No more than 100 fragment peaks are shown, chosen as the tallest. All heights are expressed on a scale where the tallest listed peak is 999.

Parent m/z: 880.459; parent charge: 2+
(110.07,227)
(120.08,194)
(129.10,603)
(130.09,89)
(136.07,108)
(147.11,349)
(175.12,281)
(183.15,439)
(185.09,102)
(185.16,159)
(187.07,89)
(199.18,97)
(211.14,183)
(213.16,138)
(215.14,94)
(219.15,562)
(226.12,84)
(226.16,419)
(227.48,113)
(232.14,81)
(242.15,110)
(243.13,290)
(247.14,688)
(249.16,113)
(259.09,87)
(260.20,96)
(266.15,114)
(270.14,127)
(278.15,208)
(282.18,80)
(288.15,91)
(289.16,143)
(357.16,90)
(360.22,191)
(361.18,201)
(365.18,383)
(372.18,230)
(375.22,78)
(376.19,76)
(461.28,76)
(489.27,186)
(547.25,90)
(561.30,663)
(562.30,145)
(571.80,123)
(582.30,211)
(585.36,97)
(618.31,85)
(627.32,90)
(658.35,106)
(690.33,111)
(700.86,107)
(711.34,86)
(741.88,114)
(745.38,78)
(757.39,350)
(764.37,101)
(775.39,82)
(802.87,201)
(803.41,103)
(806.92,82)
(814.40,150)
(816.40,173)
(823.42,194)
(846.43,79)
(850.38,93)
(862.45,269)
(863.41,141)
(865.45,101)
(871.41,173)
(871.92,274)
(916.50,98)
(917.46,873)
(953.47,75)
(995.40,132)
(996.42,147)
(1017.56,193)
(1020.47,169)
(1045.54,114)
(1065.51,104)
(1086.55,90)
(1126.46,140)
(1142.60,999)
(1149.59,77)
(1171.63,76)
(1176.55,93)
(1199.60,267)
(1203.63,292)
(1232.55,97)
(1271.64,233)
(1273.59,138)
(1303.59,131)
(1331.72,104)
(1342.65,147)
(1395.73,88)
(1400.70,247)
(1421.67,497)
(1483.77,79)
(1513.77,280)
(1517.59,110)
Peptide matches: {"FVIEEPKPC[Carbamidomethyl]VPVSMK": 0.99}
Modified residues: carbamidomethylation on C9 | Molecular formula: C80H130N18O22S2 | Monoisotopic mass: 1758.9049 Da | Intensity explained: 52% | Bond coverage: 11 of 14 | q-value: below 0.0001 | Source protein: Ankyrin 3 (ANK3, A0AAA9RXF1) | Position in protein: 4303-4317 | Measured neutral mass: 1758.903 Da
Explained peaks:
  120.08 Imm-F
  129.10 y1-H2O
  130.09 y1-NH3
  147.11 y1
  185.16 int VI-CO
  213.16 int VI
  215.14 int IE-CO
  219.15 a2
  226.16 int PK
  243.13 int IE
  247.14 b2
  259.09 int EE
  278.15 y2
  357.16 int PC[Carbamidomethyl]V
  360.22 b3
  365.18 y3
  372.18 int IEE
  489.27 b4
  561.30 y5
  571.80 y10²⁺
  582.30 int PKPC[Carbamidomethyl]V
  618.31 b5
  627.32 y11-H2O²⁺
  700.86 y12²⁺
  741.88 b13²⁺
  757.39 y13²⁺
  806.92 y14²⁺
  917.46 y8
  1045.54 y9
  1142.60 y10
  1199.60 b10
  1271.64 y11
  1395.73 b12
  1400.70 y12
  1513.77 y13

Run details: Organism: Bos taurus. Conditions of this sample: strain: Holstein; material: rumen epithelium. Protease used: trypsin. Instrument: Q Exactive HF (fragmentation by HCD).